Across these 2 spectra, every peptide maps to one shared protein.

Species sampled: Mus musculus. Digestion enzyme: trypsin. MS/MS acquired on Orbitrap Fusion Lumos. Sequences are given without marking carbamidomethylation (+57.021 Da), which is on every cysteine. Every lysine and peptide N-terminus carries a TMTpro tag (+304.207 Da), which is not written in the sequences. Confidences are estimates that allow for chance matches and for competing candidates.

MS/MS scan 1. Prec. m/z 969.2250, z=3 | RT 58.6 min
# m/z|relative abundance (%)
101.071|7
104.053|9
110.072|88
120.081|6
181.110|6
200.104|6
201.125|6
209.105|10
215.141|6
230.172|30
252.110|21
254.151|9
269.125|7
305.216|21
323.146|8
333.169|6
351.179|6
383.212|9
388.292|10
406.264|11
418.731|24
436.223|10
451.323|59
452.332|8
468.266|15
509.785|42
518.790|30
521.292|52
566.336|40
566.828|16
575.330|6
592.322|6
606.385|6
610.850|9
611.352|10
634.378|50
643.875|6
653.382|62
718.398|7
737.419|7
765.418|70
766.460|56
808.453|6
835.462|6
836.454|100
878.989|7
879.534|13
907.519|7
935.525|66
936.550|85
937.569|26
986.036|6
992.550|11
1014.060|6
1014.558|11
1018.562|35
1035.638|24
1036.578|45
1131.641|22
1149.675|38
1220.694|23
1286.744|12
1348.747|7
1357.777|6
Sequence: TDLMAVTLAQSLAHNVGIISDK
Conf.: high, 90%
Peak assignments:
ion	m/z
y1	451.323
y3	653.382
y4	766.460
y7	1035.638
y8	1149.675
y9	1286.744
y9^2+	643.875
y10	1357.777
b1	406.264
b2	521.292
b3	634.378
b4	765.418
b5	836.454
b6	935.525
b7	1036.578
b9	1220.694
b10	1348.747
b14^2+	878.989
b17^2+	1014.060
y8-H2O^2+	566.336
y8-NH3^2+	566.828
b7-H2O	1018.562
b8-H2O	1131.641
a3	606.385
a4	737.419
int AH-CO	181.110
int AQ	200.104
int VT	201.125
int AH	209.105
int TL	215.141
int HN	252.110
int AHN	323.146
int HNV	351.179
immonium Q	101.071
immonium M	104.053
immonium H	110.072
tag ion	305.216
b17^2+ iso1	1014.558

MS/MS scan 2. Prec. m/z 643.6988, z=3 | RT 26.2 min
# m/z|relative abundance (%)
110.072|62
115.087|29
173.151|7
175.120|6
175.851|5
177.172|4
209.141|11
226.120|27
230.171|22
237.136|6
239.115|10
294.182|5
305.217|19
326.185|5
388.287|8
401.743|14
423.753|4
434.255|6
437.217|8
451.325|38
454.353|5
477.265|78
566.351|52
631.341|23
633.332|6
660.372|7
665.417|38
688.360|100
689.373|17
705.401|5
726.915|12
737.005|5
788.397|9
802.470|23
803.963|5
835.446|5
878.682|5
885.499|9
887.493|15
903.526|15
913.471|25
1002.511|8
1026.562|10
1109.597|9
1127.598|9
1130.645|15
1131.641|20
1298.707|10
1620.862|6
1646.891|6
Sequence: GDPGGPQLTHVDK
Conf.: very high, 99%
Peak assignments:
ion	m/z
y1	451.325
y2	566.351
y3	665.417
y4	802.470
y4^2+	401.743
y5	903.526
y11^2+	726.915
b2	477.265
b4	631.341
b5	688.360
b7	913.471
b8	1026.562
b9	1127.598
b9-H2O	1109.597
int HV-CO	209.141
int PQ	226.120
int HV	237.136
int TH	239.115
int PGGPQ	437.217
immonium H	110.072
tag ion	305.217

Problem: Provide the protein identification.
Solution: Disintegrin and metalloproteinase domain-containing protein 22 (Adam22, Q9R1V6).

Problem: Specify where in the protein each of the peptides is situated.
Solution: GDPGGPQLTHVDK (74-86), TDLMAVTLAQSLAHNVGIISDK (361-382).

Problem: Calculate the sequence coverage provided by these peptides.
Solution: The protein has 904 residues and they cover 35 of them (4%).